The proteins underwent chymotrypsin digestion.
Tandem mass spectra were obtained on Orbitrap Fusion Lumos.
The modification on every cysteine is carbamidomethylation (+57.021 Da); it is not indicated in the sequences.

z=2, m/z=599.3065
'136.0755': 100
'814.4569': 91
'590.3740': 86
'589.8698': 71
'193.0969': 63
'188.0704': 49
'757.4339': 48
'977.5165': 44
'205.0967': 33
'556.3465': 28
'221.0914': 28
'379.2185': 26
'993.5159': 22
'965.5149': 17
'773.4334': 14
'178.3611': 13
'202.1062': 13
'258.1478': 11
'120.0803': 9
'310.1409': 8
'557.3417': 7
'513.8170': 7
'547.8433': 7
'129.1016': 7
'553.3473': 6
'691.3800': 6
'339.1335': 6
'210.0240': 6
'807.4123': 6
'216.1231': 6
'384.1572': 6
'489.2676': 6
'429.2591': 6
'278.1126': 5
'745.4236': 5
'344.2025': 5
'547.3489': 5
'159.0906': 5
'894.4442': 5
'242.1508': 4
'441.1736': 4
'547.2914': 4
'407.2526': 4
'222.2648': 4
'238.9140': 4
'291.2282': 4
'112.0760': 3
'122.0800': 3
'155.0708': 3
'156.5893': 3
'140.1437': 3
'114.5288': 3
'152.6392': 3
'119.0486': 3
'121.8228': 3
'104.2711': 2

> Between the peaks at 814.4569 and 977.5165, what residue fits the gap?
Gap: 163.0596 | Match: tyrosine (Y) | Residue mass: 163.0633

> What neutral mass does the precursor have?
1196.598 Da; that is (m/z − 1.00728) times 2.

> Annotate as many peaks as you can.
- 205.10: y1
- 547.29: y4
- 757.43: y6
- 379.22: y6(2+)
- 814.46: y7
- 977.52: y8
- 489.27: y8(2+)
- 221.09: b2
- 384.16: b3
- 441.17: b4
- 807.41: b7
- 894.44: b8
- 993.52: b9
- 193.10: a2
- 965.51: a9
- 553.35: int(PLRSV)
- 136.08: immonium Y
- 159.09: immonium W

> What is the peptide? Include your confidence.
GYYGPLRSVW
Match probability: 0.99
Also possible: none close

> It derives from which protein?
Serine/arginine-rich splicing factor 3 (SRSF3, P84103), residues 31 to 40.